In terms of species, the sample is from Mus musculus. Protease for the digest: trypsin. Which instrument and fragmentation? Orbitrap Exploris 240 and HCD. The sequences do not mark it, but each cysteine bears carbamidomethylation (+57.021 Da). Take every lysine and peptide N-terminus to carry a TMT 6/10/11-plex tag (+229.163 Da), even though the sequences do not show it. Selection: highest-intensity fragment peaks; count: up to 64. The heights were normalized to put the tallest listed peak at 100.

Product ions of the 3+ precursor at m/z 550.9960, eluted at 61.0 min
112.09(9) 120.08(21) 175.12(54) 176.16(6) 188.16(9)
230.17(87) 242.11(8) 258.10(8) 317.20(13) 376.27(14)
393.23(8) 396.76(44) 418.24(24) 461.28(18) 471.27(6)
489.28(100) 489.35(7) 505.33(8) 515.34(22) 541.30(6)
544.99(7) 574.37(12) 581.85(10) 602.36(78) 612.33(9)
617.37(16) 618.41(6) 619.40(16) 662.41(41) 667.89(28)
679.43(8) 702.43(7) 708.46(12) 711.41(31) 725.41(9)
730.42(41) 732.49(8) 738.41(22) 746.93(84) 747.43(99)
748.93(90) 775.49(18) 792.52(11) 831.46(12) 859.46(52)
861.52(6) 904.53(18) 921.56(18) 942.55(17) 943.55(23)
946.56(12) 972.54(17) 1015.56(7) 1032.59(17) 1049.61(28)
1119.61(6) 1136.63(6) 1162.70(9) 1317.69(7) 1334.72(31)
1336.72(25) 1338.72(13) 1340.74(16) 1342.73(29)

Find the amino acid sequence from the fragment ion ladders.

The 3+ precursor ion, m/z 550.9960, has neutral mass 1649.966 Da.

We read the y series from the C-terminus, starting from water plus a proton (19.018):
y1 175.12: +156.10 = R
y3 679.43: +504.31 = a gap that could be F + K(+229.16), or K(+229.16) + M(+15.99)
y4 792.52: +113.09 = L/I
y5 921.56: +129.04 = E
y6 1049.61: +128.05 = Q
y7 1162.70: +113.09 = L/I
Spacing between the final y ion and MH+: 488.27 = a gap that could be C(+57.02) + V, or M + Q, after taking off the terminal +229.16

b series, N-terminal end first, starting from the mass of a proton (1.007):
b1 317.20: +316.19 = S with the terminal +229.16
b2 418.24: +101.04 = T
b3 489.28: +71.04 = A
b4 602.36: +113.08 = L/I
b5 730.42: +128.06 = Q
b6 859.46: +129.04 = E
b7 972.54: +113.08 = L/I
b8 1119.61: +147.07 = F
MH+ less water exceeds the last b ion by 513.35, corresponding to a gap that could be K(+229.16) + R

Joining the ladders at b 1119.61 and y 175.12: 357.25 = K(+229.16)

Calculated mass 1649.987 Da; matched peptide STAIQELFKR. Note that the steps do not separate L from I.

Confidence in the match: 0.99
Annotation: 112.09 = Imm-R-17 | 120.08 = Imm-F | 175.12 = y1 | 230.17 = tag ion | 258.10 = internal QE | 317.20 = b1 | 396.76 = y4^2 | 418.24 = b2 | 461.28 = y5^2 | 471.27 = b3-18 | 489.28 = b3 | 505.33 = internal FK | 515.34 = y2-17 | 544.99 = p-18^3 | 574.37 = a4 | 581.85 = y7^2 | 602.36 = b4 | 617.37 = y8^2 | 618.41 = internal LFK | 662.41 = y3-17 | 667.89 = y9^2 | 679.43 = y3 | 702.43 = a5 | 730.42 = b5 | 775.49 = y4-17 | 792.52 = y4 | 831.46 = a6 | 859.46 = b6 | 904.53 = y5-17 | 921.56 = y5 | 972.54 = b7 | 1032.59 = y6-17 | 1049.61 = y6 | 1119.61 = b8 | 1162.70 = y7